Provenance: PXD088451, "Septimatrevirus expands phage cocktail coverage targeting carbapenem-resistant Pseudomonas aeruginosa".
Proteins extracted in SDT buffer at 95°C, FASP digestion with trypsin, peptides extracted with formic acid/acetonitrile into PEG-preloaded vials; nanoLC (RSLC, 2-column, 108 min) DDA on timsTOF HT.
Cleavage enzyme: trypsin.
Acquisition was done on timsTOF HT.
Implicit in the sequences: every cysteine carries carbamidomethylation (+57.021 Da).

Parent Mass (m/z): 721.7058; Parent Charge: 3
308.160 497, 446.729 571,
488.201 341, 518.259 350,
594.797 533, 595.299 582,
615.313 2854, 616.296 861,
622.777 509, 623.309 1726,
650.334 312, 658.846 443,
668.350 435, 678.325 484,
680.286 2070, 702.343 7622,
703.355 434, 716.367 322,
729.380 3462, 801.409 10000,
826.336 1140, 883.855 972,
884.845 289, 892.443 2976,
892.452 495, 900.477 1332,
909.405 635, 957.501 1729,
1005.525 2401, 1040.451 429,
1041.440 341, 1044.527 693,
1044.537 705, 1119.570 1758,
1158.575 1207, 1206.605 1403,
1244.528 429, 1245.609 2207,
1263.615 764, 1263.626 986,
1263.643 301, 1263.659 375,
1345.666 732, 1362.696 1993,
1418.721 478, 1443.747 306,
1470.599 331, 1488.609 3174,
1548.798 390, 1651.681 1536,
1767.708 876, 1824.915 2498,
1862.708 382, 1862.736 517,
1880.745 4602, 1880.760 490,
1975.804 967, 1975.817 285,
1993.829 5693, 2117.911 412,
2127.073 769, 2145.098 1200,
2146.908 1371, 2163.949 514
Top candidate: KAATDEIYINSGVVSPDEVR
Probability correct: 0.99
Modified residues: none; Formula: C93H151N25O34; Calculated monoisotopic mass: 2162.0855 Da; Intensity explained: 56%; Bonds covered: 11 of 19; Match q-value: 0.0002; Protein match: Uncharacterized protein (A0A6M4B9T0)
Assignments: 801.409 = y7 | 702.343 = y6 | 729.380 = b7 | 892.443 = b8 | 615.313 = y5 | 1005.525 = b9 | 1245.609 = b12-H2O | 1362.696 = b13 | 1119.570 = b10 | 957.501 = y9 | 623.309 = b12-H2O^2 | 1206.605 = b11 | 900.477 = y8 | 1158.575 = y11 | 1263.626 = b12 | 616.296 = b6 | 1345.666 = b13-NH3 | 1044.537 = y10 | 595.299 = b11-NH3^2 | 446.729 = b8^2 | 594.797 = b11-H2O^2 | 308.160 = y5^2 | 1548.798 = b15 | 518.259 = y4 | 1443.747 = b14-H2O